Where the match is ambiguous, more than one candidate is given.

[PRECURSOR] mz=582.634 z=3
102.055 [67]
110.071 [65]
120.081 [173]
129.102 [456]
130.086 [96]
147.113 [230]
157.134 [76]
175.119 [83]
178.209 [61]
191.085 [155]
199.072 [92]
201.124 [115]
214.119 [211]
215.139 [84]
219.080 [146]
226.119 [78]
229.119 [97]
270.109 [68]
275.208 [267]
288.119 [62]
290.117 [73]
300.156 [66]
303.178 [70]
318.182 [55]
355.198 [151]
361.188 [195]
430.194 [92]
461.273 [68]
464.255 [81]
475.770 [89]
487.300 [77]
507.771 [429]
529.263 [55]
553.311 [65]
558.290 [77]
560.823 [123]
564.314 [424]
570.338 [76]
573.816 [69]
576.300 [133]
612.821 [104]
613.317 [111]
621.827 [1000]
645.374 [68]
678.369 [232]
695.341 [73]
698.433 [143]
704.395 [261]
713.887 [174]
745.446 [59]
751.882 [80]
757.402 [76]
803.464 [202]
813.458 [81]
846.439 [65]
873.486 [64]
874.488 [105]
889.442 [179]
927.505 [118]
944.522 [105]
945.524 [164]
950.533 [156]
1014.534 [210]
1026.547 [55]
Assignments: y1 at 147.113 | y8 at 1014.534 | y8++ at 507.771 | y9++ at 564.314 | y1-H2O at 129.102 | y1-NH3 at 130.086 | y6-H3PO4 at 704.395 | y10-NH3++ at 612.821 | b10-H3PO4 at 1026.547 | precursor-H2O+++ at 576.300 | imm(F) at 120.081 | y10-NH3++ 13C at 613.317
Hits:
1. AGDIFNLVIT(+79.97)FVIDK isolated at M+1 (60%)
2. AGDIFN(+0.98)LVIT(+79.97)FVIDK (25%)
Precursor neutral mass: 1744.880 Da (M+1 peak)

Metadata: Organism: Borreliella burgdorferi. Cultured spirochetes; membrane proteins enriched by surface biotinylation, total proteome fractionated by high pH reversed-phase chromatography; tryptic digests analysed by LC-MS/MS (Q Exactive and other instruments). Conditions of this sample: run type: fraction series; strain: B31-5A4; extract: total proteome, high pH reversed-phase fractionation; fraction: fraction 14.